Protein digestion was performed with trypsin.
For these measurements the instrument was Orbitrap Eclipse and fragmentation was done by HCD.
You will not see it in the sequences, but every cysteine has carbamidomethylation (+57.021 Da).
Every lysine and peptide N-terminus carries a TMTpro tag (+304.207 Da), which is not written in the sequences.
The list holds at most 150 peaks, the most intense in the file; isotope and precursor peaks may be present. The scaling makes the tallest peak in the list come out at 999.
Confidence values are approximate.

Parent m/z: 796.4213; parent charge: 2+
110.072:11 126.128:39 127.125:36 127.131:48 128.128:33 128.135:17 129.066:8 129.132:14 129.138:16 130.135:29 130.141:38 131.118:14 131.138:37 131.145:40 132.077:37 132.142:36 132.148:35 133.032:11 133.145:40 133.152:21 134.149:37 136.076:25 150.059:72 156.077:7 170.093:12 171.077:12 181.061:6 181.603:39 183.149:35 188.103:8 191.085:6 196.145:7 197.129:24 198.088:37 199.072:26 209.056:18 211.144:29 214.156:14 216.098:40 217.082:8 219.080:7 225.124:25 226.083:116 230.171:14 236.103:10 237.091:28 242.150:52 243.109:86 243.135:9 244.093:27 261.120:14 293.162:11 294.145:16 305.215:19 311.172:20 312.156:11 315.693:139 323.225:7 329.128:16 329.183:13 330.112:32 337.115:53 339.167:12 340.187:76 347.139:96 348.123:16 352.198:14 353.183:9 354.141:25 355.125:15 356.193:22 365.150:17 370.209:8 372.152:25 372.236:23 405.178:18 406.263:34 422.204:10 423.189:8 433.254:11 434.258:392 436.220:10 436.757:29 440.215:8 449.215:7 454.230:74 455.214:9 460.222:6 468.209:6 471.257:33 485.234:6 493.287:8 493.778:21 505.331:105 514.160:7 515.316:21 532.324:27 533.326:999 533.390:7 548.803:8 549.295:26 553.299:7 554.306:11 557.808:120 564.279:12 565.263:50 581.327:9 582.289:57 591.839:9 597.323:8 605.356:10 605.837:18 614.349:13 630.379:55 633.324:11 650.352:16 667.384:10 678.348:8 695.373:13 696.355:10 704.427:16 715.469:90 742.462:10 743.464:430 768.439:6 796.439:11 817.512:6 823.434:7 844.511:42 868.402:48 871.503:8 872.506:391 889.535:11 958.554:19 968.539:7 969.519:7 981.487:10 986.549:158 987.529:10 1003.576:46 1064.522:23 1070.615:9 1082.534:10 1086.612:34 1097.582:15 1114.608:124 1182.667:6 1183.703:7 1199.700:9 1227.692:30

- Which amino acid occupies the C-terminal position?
  Methionine (M).

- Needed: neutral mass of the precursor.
  The expression (m/z − 1.00728) × 2 evaluates to 1590.828 Da.

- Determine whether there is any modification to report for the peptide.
  No, none.

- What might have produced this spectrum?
  EVPLENQLQSM [high]

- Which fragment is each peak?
  150.059 [y1] | 237.091 [y2] | 365.150 [y3] | 434.258 [b1] | 533.326 [b2] | 630.379 [b3] | 743.464 [b4] | 872.506 [b5] | 986.549 [b6] | 1114.608 [b7] | 1227.692 [b8] | 219.080 [y2-H2O] | 347.139 [y3-H2O] | 348.123 [y3-NH3] | 460.222 [y4-H2O] | 515.316 [b2-H2O] | 968.539 [b6-H2O] | 969.519 [b6-NH3] | 1097.582 [b7-NH3] | 406.263 [a1] | 505.331 [a2] | 715.469 [a4] | 844.511 [a5] | 958.554 [a6] | 1086.612 [a7] | 1199.700 [a8] | 183.149 [internal PL-CO] | 188.103 [internal QS-CO] | 197.129 [internal VP] | 198.088 [internal QS-H2O] | 211.144 [internal PL] | 214.156 [internal QL-CO] | 216.098 [internal QS] | 225.124 [internal LE-H2O] | 226.083 [internal EN-H2O] | 242.150 [internal QL] | 243.109 [internal NQ] | 243.135 [internal LE] | 244.093 [internal EN] | 311.172 [internal LQS-H2O] | 329.183 [internal LQS] | 340.187 [internal PLE] | 354.141 [internal ENQ-H2O] | 356.193 [internal NQL] | 370.209 [internal QLQ] | 372.152 [internal ENQ] | 454.230 [internal PLEN] | 485.234 [internal LENQ] | 582.289 [internal PLENQ] | 695.373 [internal PLENQL] | 305.215 [whole tag] | 126.128 [tag reporter] | 127.125 [tag reporter] | 127.131 [tag reporter] | 128.128 [tag reporter] | 128.135 [tag reporter] | 129.132 [tag reporter] | 129.138 [tag reporter] | 130.135 [tag reporter] | 130.141 [tag reporter] | 131.138 [tag reporter] | 131.145 [tag reporter] | 132.142 [tag reporter] | 132.148 [tag reporter] | 133.145 [tag reporter] | 133.152 [tag reporter] | 134.149 [tag reporter]

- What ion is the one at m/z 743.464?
  m/z: 743.464 | Ion: b4 | Description: the first 4 residues (EVPL), charge 1+

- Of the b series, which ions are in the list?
  b1, b2, b3, b4, b5, b6, b7 and b8.

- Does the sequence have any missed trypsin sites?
  It has none.

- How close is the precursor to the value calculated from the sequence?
  The calculated m/z equals 796.4197; accordingly, the error equals +2.0 ppm.